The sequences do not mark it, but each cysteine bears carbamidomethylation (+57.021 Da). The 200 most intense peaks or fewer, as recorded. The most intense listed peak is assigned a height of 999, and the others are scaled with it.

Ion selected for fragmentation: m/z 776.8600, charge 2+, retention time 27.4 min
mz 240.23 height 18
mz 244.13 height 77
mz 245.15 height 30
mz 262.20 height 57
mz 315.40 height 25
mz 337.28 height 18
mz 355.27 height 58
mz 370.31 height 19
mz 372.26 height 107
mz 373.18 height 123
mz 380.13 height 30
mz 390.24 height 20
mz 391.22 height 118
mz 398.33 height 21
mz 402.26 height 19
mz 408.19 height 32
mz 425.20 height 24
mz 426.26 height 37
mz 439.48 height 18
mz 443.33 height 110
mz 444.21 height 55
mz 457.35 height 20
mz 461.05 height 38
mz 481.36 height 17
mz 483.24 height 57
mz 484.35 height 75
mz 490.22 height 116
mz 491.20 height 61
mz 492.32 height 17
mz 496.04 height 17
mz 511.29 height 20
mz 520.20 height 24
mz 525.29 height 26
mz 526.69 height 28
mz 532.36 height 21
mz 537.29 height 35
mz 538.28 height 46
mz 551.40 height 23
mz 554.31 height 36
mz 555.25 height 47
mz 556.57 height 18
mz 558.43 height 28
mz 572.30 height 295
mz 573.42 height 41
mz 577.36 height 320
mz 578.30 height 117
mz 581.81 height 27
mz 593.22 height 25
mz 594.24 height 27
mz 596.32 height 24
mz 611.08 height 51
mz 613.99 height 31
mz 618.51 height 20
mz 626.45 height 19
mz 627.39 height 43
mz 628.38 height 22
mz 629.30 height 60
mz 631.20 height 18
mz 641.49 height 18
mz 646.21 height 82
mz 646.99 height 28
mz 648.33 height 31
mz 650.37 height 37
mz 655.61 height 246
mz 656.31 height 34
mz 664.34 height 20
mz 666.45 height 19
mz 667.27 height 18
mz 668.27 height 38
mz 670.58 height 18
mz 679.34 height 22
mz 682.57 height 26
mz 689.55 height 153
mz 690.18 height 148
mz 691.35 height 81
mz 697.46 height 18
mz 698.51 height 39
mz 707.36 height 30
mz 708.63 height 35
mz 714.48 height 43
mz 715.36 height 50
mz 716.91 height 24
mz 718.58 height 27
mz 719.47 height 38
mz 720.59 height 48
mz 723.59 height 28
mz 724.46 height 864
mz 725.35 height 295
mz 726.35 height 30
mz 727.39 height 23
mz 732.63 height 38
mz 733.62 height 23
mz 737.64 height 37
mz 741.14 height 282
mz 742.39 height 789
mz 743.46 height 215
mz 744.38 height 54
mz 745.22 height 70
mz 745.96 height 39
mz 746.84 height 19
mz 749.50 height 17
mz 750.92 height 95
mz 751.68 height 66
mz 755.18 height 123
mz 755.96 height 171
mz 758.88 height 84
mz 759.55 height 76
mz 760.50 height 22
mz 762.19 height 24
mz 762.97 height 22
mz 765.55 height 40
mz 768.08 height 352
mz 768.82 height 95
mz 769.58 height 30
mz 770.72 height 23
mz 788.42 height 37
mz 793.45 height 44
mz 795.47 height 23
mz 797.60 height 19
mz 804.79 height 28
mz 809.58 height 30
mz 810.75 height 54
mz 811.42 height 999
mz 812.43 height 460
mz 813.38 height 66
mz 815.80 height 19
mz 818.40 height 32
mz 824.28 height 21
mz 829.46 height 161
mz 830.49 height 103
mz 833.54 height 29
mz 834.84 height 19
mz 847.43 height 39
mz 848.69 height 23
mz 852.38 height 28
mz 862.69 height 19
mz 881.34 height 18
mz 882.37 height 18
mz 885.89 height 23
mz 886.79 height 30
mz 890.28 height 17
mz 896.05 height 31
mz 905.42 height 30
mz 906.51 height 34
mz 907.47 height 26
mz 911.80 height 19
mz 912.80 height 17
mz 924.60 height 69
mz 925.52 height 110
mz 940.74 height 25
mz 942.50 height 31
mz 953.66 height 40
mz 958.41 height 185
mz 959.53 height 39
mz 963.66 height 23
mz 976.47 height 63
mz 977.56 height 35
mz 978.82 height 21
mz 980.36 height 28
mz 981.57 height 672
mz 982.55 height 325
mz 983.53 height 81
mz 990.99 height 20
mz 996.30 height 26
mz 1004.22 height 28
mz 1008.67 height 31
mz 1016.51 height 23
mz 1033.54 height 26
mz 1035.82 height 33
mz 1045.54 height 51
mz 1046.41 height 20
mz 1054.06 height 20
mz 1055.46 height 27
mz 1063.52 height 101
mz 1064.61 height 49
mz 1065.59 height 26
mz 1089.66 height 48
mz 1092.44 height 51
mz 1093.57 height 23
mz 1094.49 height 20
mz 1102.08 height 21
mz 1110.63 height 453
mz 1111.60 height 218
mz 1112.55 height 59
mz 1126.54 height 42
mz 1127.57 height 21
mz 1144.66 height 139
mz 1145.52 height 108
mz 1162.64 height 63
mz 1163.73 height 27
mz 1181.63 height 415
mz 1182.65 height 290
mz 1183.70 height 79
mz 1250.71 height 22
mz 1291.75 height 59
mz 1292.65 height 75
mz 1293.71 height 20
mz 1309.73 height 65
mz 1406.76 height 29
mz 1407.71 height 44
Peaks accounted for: y2 +DK = 262.20; y3 +E = 391.22; y4 +V = 490.22; y5 +S = 577.36; y6 +F = 724.46; y7 +S = 811.42; y8 +I = 924.60; y9 +G = 981.57; y10 +E = 1110.63; y11 +A = 1181.63; y12 +Q = 1309.73; y12^2 = 655.61; b3 +DGA = 244.13; b4 +Q = 372.26; b5 +A = 443.33; b6 +E = 572.30; b7 +G = 629.30; b8 +I = 742.39; b9 +S = 829.46; b10 +F = 976.47; b11 +S = 1063.52; b12 +V = 1162.64; b14 +ED = 1406.76; y3-H2O = 373.18; y6-NH3 = 707.36; y7-H2O = 793.45; y8-H2O = 906.51; y12-NH3 = 1292.65; b4-NH3 = 355.27; b5-H2O = 425.20; b5-NH3 = 426.26; b6-H2O = 554.31; b6-NH3 = 555.25; b10-H2O = 958.41; b11-H2O = 1045.54; b12-H2O = 1144.66; prec-H2O^2 = 768.08; b6 13C = 573.42; y5 13C = 578.30; b8 13C = 743.46; y7 13C = 812.43; b9 13C = 830.49; b10 13C = 977.56; y9 13C = 982.55; b11 13C = 1064.61; y10 13C = 1111.60; b12-H2O 13C = 1145.52; b12 13C = 1163.73; y11 13C = 1182.65; y12-NH3 13C = 1293.71
Assignment: DGAQAEGISFSVEDK
Probability correct: 0.99
Other possibilities: none found
Theoretical neutral mass: 1551.7053 Da
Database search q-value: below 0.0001
Neutral mass: 1551.705 Da

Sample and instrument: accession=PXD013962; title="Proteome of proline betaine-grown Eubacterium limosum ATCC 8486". Derived from Eubacterium limosum. Experimental condition: strain: ATCC 8486; material: cells; medium: defined medium with 50 mM proline betaine; treatment: growth substrate proline betaine. The digesting enzyme was trypsin. Source instrument: Orbitrap Fusion. Expect fragment mass errors of up to 0.5 m/z.